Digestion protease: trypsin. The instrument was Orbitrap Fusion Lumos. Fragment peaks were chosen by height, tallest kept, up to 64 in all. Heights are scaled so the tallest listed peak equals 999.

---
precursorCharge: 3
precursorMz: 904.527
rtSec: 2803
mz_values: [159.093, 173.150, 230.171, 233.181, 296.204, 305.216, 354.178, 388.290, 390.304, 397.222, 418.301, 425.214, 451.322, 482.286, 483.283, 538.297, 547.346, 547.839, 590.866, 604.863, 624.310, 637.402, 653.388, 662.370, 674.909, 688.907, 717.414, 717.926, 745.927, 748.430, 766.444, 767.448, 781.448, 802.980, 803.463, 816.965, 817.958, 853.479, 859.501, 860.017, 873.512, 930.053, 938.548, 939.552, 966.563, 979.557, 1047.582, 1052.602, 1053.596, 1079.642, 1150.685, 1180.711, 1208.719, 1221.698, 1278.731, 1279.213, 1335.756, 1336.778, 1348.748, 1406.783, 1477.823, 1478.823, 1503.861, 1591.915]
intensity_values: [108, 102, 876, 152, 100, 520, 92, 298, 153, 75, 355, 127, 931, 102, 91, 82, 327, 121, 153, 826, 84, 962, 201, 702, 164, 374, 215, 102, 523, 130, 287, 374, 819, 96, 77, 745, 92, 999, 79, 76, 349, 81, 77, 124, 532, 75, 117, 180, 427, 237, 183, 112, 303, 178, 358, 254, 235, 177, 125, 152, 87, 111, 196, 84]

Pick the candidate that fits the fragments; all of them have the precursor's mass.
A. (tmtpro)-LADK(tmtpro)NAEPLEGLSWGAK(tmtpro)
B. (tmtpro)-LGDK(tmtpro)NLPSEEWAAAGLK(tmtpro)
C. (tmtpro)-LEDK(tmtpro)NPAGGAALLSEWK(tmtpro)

Answer: C ((tmtpro)-LEDK(tmtpro)NPAGGAALLSEWK(tmtpro)). b and y ions matched in the spectrum: 5 for A, 2 for B and 25 for C.

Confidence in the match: near certain, 99%
Assignments: 159.093 W immonium, 305.216 intact tag, 354.178 int(PAGGA), 390.304 a1, 418.301 b1, 425.214 int(PAGGAA), 451.322 y1, 547.346 b2, 547.839 b4++, 604.863 b5++, 637.402 y2, 653.388 b6++, 662.370 b3, 688.907 b7++, 717.414 b8++, 745.927 b9++, 748.430 y3-H2O, 766.444 y3, 781.448 b10++, 816.965 b11++, 853.479 y4, 873.512 b12++, 930.053 b13++, 966.563 y5, 1079.642 y6, 1150.685 y7, 1208.719 b5, 1278.731 y9, 1335.756 y10, 1406.783 y11, 1503.861 y12